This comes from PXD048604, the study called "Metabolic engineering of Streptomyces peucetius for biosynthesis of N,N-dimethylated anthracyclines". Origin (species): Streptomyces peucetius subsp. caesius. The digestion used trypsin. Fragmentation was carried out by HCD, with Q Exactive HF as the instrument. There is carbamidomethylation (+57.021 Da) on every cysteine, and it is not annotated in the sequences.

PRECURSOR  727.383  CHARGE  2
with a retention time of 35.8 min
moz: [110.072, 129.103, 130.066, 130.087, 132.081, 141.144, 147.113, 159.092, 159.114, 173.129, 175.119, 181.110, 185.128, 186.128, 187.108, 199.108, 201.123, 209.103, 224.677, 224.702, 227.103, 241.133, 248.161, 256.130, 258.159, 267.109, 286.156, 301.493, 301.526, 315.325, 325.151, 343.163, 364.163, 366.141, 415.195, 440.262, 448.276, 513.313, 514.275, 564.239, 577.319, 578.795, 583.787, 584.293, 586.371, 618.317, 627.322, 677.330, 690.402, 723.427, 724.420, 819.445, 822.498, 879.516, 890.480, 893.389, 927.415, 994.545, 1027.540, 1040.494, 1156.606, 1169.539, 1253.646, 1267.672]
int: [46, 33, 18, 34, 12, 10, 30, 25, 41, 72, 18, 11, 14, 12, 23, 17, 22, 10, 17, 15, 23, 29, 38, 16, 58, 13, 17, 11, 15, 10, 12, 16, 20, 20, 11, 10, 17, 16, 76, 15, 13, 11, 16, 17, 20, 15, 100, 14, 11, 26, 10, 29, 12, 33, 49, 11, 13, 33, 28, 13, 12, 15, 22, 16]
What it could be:
#1 SLPEHAEIESLTK 99%
Modifications: none
Elemental formula: C63H104N16O23
Calculated mass: 1452.7460 Da
Backbone bonds with an ion: 10 of 12
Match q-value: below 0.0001
Protein match: C4-type zinc ribbon domain-containing protein (OGH68_10120, A0ABY6IJV6)
Measured neutral mass: 1452.751 Da
Order not shown by the fragments: S1-L2, S10-L11
What each peak is:
ion	m/z
imm H	110.072
y1-H2O	129.103
y1-NH3	130.087
y1	147.113
a2	173.129
internal HA-CO	181.110
internal PE-CO	199.108
b2	201.123
internal HA	209.103
internal PE	227.103
y2	248.161
internal EH	267.109
internal PEH	364.163
y4	448.276
y9^2	514.275
internal PEHAE	564.239
y5	577.319
y10^2	578.795
y11-H2O^2	618.317
y11^2	627.322
y6	690.402
y7	819.445
y8	890.480
y9	1027.540
y11	1253.646